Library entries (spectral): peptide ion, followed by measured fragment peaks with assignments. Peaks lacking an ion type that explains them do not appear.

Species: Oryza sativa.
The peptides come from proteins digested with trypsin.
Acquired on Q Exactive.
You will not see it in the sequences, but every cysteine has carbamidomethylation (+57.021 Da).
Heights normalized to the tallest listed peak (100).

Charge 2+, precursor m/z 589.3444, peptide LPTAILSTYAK
129.103 | 27 [y1-H2O]
130.086 | 20 [y1-NH3]
136.076 | 67 [immonium Y]
147.113 | 75 [y1]
183.149 | 48 [a2]
201.124 | 23 [y2-NH3]
211.144 | 54 [b2]
252.134 | 26 [int PTA-H2O]
270.145 | 27 [int PTA]
381.213 | 20 [y3]
383.229 | 21 [b4]
532.802 | 75 [y10²⁺]
569.294 | 53 [y5]
682.376 | 84 [y6]
795.452 | 67 [y7]
866.490 | 93 [y8]
967.545 | 100 [y9]
Estimated confidence: very high

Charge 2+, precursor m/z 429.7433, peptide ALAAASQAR
101.071 | 4 [immonium Q]
115.087 | 11 [int AA-CO]
143.082 | 15 [int AA]
157.134 | 100 [a2]
175.119 | 19 [y1]
185.129 | 64 [b2]
214.118 | 4 [int AAA]
256.165 | 22 [b3]
461.248 | 17 [y4]
532.283 | 31 [y5]
603.322 | 31 [y6]
674.358 | 64 [y7]
Estimated confidence: very high

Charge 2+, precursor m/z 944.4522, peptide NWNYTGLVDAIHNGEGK
110.072 | 5 [immonium H]
136.075 | 5 [immonium Y]
159.092 | 39 [immonium W]
204.134 | 8 [y2]
250.118 | 13 [int NY-CO]
252.108 | 5 [int HN]
273.135 | 81 [a2]
278.114 | 13 [int NY]
283.119 | 8 [b2-H2O]
284.102 | 34 [b2-NH3]
301.129 | 100 [b2]
390.200 | 13 [y4]
398.146 | 8 [b3-NH3]
415.173 | 38 [b3]
504.242 | 19 [y5]
578.240 | 4 [b4]
623.288 | 4 [y6-H2O]
624.271 | 7 [y6-NH3]
641.300 | 48 [y6]
754.380 | 7 [y7]
825.424 | 18 [y8]
940.448 | 37 [y9]
1039.516 | 30 [y10]
1152.610 | 10 [y11]
1209.623 | 42 [y12]
1310.669 | 40 [y13]
1473.724 | 18 [y14]
Estimated confidence: very high